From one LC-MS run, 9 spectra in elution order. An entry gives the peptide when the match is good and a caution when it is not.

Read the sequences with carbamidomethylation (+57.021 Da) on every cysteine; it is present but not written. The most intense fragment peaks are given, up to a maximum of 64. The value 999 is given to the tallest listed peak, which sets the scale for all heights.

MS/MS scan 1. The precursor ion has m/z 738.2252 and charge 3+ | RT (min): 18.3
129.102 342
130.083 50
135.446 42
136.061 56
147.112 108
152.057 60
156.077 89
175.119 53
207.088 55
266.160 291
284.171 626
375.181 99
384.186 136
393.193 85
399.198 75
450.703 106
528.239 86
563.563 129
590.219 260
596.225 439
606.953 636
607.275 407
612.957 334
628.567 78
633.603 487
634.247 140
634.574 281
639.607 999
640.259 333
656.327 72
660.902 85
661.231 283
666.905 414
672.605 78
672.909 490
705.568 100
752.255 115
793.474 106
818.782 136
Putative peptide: DDS(ph)HS(ph)AEDS(ph)EDEKEDHK (likely)
Measured neutral mass: 2211.654 Da
Marked peaks: y1 (147.11); y2 (284.17); y3 (399.20); y4 (528.24); y6^2 (393.19); y7^2 (450.70); y1-18 (129.10); y2-18 (266.16); y6-18^2 (384.19); prec-98^3 (705.57)

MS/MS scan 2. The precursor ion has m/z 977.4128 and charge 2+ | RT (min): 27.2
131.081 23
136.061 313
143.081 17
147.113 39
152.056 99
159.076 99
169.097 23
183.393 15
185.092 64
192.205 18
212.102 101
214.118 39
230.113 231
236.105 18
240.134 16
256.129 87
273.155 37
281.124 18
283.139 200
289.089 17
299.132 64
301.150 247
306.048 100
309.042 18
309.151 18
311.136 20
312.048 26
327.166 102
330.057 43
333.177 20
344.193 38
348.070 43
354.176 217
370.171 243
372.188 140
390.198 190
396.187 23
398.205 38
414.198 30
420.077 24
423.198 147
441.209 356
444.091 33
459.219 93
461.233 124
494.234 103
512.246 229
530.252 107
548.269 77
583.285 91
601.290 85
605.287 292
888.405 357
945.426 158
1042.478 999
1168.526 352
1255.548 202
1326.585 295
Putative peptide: SAAAASAASGS(ph)PGPGEGSAGGEK (very likely) or SAAAASAAS(ph)GSPGPGEGSAGGEK (long shot)
Calculated mass: 1952.8113 Da; From protein: Transcription intermediary factor 1-beta (TRIM28, Q13263); Species: Homo sapiens; Measured neutral mass: 1952.811 Da; Cleavage: one end was not made by the enzyme
Marked peaks (top candidate): y1 (147.11); y3 (333.18); y4 (390.20); y5 (461.23); y6 (548.27); y7 (605.29); y10 (888.41); y11 (945.43); y12 (1042.48); b2 (159.08); b3 (230.11); b4 (301.15); b5 (372.19); b6 (459.22); b7 (530.25); b8 (601.29); y14-98 (1168.53); y15-98 (1255.55); y16-98 (1326.59); b3-18 (212.10); b4-18 (283.14); b5-18 (354.18); b6-18 (441.21); b7-18 (512.25); b8-18 (583.29); a2 (131.08); a4 (273.16); a5 (344.19); int AA (143.08); int AAA (214.12)

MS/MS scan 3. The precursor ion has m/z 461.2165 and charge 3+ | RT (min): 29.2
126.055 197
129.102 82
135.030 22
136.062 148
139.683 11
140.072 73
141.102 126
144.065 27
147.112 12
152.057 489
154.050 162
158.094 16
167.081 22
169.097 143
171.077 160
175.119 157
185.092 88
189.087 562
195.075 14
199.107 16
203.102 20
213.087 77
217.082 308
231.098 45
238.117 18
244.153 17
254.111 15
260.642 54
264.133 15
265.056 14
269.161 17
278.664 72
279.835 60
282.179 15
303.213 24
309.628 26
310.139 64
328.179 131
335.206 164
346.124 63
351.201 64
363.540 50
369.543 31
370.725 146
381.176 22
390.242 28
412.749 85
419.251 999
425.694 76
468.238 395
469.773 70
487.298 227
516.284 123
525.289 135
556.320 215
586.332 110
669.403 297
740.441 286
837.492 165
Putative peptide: SEETPAIS(ph)PSKR (near certain)
Calculated mass: 1380.6286 Da; From protein: Isoform 2 of Deoxyuridine 5'-triphosphate nucleotidohydrolase, mitochondrial (DUT, P33316-2); Species: Homo sapiens; Measured neutral mass: 1380.628 Da; Cleavage: one end was not made by the enzyme
Marked peaks: y1 (175.12); y2 (303.21); y3 (390.24); y4 (487.30); y4^2 (244.15); y8^2 (468.24); b2 (217.08); b3 (346.12); y1-17 (158.09); y5-98 (556.32); y5-98^2 (278.66); y6-98 (669.40); y6-98^2 (335.21); y7-98 (740.44); y7-98^2 (370.73); y8-98 (837.49); y8-98^2 (419.25); y9-98^2 (469.77); a2 (189.09); int PA-28 (141.10); int PS-18 (167.08); int PA (169.10); int PS (185.09); int TP (199.11); int ET-28 (203.10); int ET-18 (213.09); int ET (231.10); int S(ph)P (265.06); int PAI (282.18)

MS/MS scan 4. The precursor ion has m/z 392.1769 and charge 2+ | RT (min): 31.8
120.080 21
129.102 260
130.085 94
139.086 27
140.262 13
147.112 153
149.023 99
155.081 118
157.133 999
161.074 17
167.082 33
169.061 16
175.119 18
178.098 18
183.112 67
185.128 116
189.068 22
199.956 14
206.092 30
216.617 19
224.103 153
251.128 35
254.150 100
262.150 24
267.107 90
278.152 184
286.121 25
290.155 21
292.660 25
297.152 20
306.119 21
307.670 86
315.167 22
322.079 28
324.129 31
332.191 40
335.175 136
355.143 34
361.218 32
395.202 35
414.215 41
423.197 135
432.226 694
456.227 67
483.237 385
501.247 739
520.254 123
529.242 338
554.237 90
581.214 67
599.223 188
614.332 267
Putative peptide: AIS(ph)PGMK (near certain)
Calculated mass: 782.3398 Da; Measured neutral mass: 782.339 Da; Cleavage: one end was not made by the enzyme
Marked peaks: y1 (147.11); y2 (278.15); y3 (335.18); y4 (432.23); y4^2 (216.62); y5 (599.22); b2 (185.13); y1-18 (129.10); y1-17 (130.09); y4-18 (414.22); y5-98 (501.25); y5-18 (581.21); y5-98^2 (251.13); y6-98 (614.33); y6-98^2 (307.67); b3-98 (254.15); a2 (157.13); a3 (324.13); int PG (155.08); int GM-28 (161.07); int GM (189.07); int PGM (286.12); int S(ph)PG (322.08)

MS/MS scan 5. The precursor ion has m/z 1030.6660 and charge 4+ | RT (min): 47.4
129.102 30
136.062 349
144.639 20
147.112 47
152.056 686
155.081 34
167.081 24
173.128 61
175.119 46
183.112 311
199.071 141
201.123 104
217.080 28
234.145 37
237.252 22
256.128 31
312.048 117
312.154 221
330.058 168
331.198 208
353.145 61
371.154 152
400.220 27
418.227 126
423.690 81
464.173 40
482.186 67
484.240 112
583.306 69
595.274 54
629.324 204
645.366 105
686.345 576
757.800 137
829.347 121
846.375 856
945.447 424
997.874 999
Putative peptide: LSEPGTDLVEPS(ph)PKHT(ph)PNTSDNEGS(ph)DTEVCGPNSPSK (long shot) or LSEPGTDLVEPS(ph)PKHT(ph)PNTS(ph)DNEGSDTEVCGPNSPSK (long shot) or LSEPGT(ph)DLVEPS(ph)PKHT(ph)PNTSDNEGSDTEVCGPNSPSK (long shot) or LSEPGTDLVEPS(ph)PKHTPNTS(ph)DNEGS(ph)DTEVCGPNSPSK (long shot)
Measured neutral mass: 4118.635 Da
Marked peaks (top candidate): y1 (147.11); y2 (234.15); y3 (331.20); y4 (418.23); y6 (629.32); y7 (686.35); y8 (846.38); y8^2 (423.69); y9 (945.45); y14^2 (757.80); b2 (201.12); b5 (484.24); y1-18 (129.10); y4-18 (400.22); y8-17 (829.35); b2-18 (183.11); b3-18 (312.15); a2 (173.13); int PG (155.08); int SE-18 (199.07); int SE (217.08); int PGT (256.13); int SEPG (371.15); int PGTDLV (583.31)

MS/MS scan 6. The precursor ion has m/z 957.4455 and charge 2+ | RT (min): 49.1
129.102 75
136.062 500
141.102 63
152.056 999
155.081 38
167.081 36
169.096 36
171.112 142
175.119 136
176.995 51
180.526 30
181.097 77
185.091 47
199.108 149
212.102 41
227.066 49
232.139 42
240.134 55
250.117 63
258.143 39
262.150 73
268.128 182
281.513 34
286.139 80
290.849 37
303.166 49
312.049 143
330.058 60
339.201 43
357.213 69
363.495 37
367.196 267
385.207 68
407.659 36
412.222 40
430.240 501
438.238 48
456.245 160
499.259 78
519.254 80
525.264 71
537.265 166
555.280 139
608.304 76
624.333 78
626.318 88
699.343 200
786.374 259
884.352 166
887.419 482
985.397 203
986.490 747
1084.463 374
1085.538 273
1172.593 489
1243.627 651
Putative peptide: STPTSVASVVTSAES(ph)PASR (near certain)
Calculated mass: 1912.8779 Da; From protein: Transcriptional repressor p66-alpha (GATAD2A, Q86YP4); Species: Homo sapiens; Measured neutral mass: 1912.876 Da; Cleavage: one end was not made by the enzyme
Marked peaks: y1 (175.12); y2 (262.15); y4 (430.24); y8 (884.35); y9 (985.40); y10 (1084.46); b3 (286.14); y5-98 (499.26); y7-98 (699.34); y8-98 (786.37); y9-98 (887.42); y10-98 (986.49); y12-98 (1172.59); y13-98 (1243.63); b3-18 (268.13); b6-18 (555.28); b7-18 (626.32); a3 (258.14); int PA-28 (141.10); int PA (169.10); int VA (171.11); int TP-18 (181.10); int TP (199.11); int VASV (357.21); int PTSV (385.21); int PTSVA (456.25)

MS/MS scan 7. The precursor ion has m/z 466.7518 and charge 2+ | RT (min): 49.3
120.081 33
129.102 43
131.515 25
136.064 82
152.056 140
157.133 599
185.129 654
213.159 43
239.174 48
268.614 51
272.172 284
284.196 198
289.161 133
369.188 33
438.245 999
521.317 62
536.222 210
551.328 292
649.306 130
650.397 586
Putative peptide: ALVLPS(ph)PR (near certain)
Calculated mass: 931.4892 Da; From protein: DNA ligase 1 (LIG1, P18858); Species: Homo sapiens; Measured neutral mass: 931.489 Da
Marked peaks: y2 (272.17); y4 (536.22); y4^2 (268.61); y5 (649.31); b2 (185.13); b3 (284.20); y4-98 (438.25); y5-98 (551.33); y6-98 (650.40); a2 (157.13); int LV (213.16)

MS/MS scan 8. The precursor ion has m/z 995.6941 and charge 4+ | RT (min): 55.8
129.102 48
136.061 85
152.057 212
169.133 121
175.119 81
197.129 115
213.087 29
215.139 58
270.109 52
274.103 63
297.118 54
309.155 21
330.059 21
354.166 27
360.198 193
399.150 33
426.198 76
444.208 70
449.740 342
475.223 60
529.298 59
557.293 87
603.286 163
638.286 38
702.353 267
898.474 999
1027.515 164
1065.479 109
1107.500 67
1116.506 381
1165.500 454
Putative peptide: ELEGQEPEPRPTEEEPGS(ph)PWSGPDELEPVVQDGQR (toss-up) or ELEGQEPEPRPTEEEPGSPWS(ph)GPDELEPVVQDGQR (long shot) or ELEGQEPEPRPT(ph)EEEPGSPWSGPDELEPVVQDGQR (long shot)
Measured neutral mass: 3978.747 Da
Marked peaks (top candidate): y1 (175.12); y3 (360.20); y4 (475.22); y5 (603.29); y6 (702.35); y8 (898.47); y8^2 (449.74); y9 (1027.52); b3-18 (354.17); a2 (215.14); int PV-28 (169.13); int PV (197.13); int PD (213.09); int GPD (270.11); int GPDE (399.15)

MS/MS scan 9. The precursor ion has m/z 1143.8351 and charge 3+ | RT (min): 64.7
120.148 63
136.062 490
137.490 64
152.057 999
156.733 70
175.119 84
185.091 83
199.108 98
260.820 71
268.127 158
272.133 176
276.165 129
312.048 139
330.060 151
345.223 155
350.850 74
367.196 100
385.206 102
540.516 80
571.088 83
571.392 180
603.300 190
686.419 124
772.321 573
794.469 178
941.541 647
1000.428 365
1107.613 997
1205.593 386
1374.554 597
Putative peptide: RDPSSNDIN(deam)GGMEPT(ph)PSTVSTPS(ph)PSADLLGLR (very likely)
Calculated mass: 3428.4844 Da; From protein: AP-2 complex subunit alpha-1 (AP2A1, O95782); Species: Homo sapiens; Measured neutral mass: 3428.483 Da
Marked peaks: y1 (175.12); y3 (345.22); y5 (571.39); y6 (686.42); y9 (941.54); y11 (1205.59); y11^2 (603.30); b2 (272.13); b7 (772.32); b9 (1000.43); b13 (1374.55); y11-98 (1107.61); int PS (185.09); int TP (199.11); int PSTV (385.21)

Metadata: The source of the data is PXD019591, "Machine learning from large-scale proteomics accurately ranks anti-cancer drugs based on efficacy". The sample under study is from Homo sapiens. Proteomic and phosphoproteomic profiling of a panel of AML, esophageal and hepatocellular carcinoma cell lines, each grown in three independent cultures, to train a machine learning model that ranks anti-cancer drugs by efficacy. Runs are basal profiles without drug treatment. Sample details: material: cancer cell line. Peptides were generated by digestion with trypsin. Recorded on Q Exactive Plus.